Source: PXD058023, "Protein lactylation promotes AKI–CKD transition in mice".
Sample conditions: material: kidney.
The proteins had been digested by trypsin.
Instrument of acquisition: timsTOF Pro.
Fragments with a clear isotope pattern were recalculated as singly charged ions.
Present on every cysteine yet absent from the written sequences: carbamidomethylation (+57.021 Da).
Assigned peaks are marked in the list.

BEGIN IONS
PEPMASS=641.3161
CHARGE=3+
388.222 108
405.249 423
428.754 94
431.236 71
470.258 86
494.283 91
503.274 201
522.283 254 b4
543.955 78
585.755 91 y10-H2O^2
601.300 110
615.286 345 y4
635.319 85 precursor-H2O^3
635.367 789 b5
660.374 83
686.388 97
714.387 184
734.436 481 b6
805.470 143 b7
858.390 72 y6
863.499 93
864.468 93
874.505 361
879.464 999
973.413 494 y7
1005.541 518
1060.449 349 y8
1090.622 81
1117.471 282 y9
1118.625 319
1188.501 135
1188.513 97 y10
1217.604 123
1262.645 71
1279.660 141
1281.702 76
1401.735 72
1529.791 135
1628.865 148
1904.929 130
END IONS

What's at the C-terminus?
Arginine (R).

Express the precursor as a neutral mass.
Neutral mass: 1920.926 Da; formula: (m/z − 1.00728) × 3.

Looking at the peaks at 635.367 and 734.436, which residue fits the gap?
The gap is 99.069, which matches valine (V), residue mass 99.068.

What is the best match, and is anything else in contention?
#1 HWVVIVAGSN(+0.98)GWYNYR (0.99)